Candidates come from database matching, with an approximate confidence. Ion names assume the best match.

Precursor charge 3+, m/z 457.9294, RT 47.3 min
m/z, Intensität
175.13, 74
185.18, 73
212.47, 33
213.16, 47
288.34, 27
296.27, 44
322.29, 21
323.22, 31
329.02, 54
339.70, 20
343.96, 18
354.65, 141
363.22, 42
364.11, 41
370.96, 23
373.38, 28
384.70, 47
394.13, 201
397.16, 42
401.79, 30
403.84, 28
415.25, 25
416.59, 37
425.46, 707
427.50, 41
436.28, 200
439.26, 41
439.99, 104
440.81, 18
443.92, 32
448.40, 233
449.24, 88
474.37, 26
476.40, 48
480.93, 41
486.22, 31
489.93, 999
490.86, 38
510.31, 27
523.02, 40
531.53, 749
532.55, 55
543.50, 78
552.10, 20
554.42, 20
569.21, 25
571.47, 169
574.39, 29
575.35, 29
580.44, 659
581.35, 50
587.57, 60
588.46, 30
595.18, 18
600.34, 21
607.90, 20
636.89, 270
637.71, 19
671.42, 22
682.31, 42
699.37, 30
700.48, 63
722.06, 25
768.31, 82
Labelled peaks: 175.13 is y1 +R | 486.22 is y4 +LTP | 489.93 is y9^2 | 580.44 is y10^2 +T(+79.97) | 636.89 is y11^2 +L | 213.16 is b2 +VL | 394.13 is b3 +T(+79.97) | 531.53 is y10-H3PO4^2 | 571.47 is y10-H2O^2 | 296.27 is b3-H3PO4 | 185.18 is a2 | 425.46 is p-H3PO4^3
Rank 1: VLT(+79.97)PPKLGLTPR
Confidence: 99%
Not ruled out: none close
Formula: C60H107N16O18P
Precursor error: -1.7 ppm
Intensity explained: 63%
Cleavages seen: 5 of 11
Protein match: F-box/WD repeat-containing protein 9 (Fbxw9, F8VPX2)
Residues the ladder does not order: P4-G8, L9-P11

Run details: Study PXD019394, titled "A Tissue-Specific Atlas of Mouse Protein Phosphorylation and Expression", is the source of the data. Organism: Mus musculus. Enzymatic digestion was performed using trypsin. The measurements used LTQ Orbitrap as the mass spectrometer and CID for fragmentation. The fragment scans are low resolution (about ±0.5 m/z).